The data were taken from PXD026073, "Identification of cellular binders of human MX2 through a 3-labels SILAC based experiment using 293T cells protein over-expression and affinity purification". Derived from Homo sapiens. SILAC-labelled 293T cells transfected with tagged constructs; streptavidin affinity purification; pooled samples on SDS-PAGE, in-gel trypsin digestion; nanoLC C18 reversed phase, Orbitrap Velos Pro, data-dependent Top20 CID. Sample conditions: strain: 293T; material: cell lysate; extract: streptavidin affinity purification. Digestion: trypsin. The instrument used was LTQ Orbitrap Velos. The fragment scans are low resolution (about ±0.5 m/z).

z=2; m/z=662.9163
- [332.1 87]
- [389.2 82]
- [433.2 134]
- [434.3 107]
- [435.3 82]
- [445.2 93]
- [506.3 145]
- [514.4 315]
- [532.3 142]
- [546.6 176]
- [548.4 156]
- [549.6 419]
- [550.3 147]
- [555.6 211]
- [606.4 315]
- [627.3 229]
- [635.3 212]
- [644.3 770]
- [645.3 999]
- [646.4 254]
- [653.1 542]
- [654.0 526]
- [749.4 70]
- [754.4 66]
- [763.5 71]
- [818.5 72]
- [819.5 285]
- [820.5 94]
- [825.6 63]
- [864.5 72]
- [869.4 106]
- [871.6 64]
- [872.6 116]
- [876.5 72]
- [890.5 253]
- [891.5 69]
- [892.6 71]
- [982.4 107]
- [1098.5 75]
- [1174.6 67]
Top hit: LIAHAGSLLNLAK[+4.0251]
Match confidence: 99%
Alternatives: none close
Mods: a SILAC label on K13 | Chemical formula: C60H101[2H]4N17O16 | Calculated monoisotopic mass: 1323.8176 Da | Share of listed intensity explained: 29% | Backbone bonds with an ion: 8 of 12 | Protein: Nucleolar protein 58 (NOP58, Q9Y2X3) | Protein's organism: Homo sapiens | Order not shown by the fragments: G6-L8, N10-A12
Peak identities: 819.5 -> y_8, 890.5 -> y_9 +A, 514.4 -> y_10 2+ +H, 1098.5 -> y_11 +A, 549.6 -> y_11 2+, 606.4 -> y_12 2+ +I, 506.3 -> b_5, 763.5 -> b_8 +GSL, 876.5 -> b_9 +L, 1174.6 -> b_12 +NLA, 872.6 -> y_9-H2O, 820.5 -> y_8 isotope, 891.5 -> y_9 isotope